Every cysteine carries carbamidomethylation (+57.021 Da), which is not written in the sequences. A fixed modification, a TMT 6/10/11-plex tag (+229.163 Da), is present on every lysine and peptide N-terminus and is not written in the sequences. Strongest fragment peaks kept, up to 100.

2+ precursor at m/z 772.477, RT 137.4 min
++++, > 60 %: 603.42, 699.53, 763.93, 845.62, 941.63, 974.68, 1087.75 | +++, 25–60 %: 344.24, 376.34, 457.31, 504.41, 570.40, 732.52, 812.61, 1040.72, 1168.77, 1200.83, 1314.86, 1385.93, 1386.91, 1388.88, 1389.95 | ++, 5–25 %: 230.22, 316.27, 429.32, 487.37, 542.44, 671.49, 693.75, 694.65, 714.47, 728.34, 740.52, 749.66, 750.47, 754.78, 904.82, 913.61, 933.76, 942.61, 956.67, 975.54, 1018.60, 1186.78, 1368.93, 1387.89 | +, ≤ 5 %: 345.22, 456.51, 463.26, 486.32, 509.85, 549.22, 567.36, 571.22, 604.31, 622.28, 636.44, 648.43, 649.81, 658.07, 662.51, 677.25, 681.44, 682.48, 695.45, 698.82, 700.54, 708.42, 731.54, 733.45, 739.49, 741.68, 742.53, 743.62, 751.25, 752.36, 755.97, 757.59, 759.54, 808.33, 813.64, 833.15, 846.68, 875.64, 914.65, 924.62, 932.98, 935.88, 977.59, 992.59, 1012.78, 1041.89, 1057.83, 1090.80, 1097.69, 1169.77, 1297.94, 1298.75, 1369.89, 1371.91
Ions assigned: y1 +K at 376.34, y2 +Q at 504.41, y3 +V at 603.42, y4 +E at 732.52, y5 +L at 845.62, y6 +E at 974.68, y7 +L at 1087.75, y8 +L at 1200.83, b1 +N at 344.24, b2 +L at 457.31, b3 +L at 570.40, b4 +E at 699.53, b5 +L at 812.61, b6 +E at 941.63, b7 +V at 1040.72, b8 +Q at 1168.77, y2-NH3 at 487.37, y4-H2O at 714.47, y6-H2O at 956.67, b4-H2O at 681.44, b4-NH3 at 682.48, b6-NH3 at 924.62, a1 at 316.27, a2 at 429.32, a3 at 542.44, a4 at 671.49, a6 at 913.61, precursor-H2O++ at 763.93, b3 isotope at 571.22, y3 isotope at 604.31, b4 isotope at 700.54, y4 isotope at 733.45, b5 isotope at 813.64, y5 isotope at 846.68, b6 isotope at 942.61, y6 isotope at 975.54, b7 isotope at 1041.89, b8 isotope at 1169.77
Peptide call: NLLELEVQK [near certain, 99%]
Modified residues: only the fixed ones
Molecular formula: C64[13C]8H124N14[15N]2O20
Matched intensity: 72%
Cleavages seen: 8 of 8
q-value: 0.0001
Organism: Homo sapiens
Residues the ladder does not order: none

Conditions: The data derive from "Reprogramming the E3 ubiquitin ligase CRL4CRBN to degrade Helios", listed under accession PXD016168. The origin of the sample is Homo sapiens. The sample: run type: fraction series; strain: Jurkat; material: cells; health: T-cell acute lymphoblastic leukemia cell line; time: 4 hours; tmt channels: vehicle (DMSO) x3, ALV1 1 µM, ALV2 1 µM; fraction: 17. Protein cleavage by trypsin. Instrument = Orbitrap Fusion Lumos; fragmentation = CID. Fragment masses are of low resolution, good to about 0.5 m/z.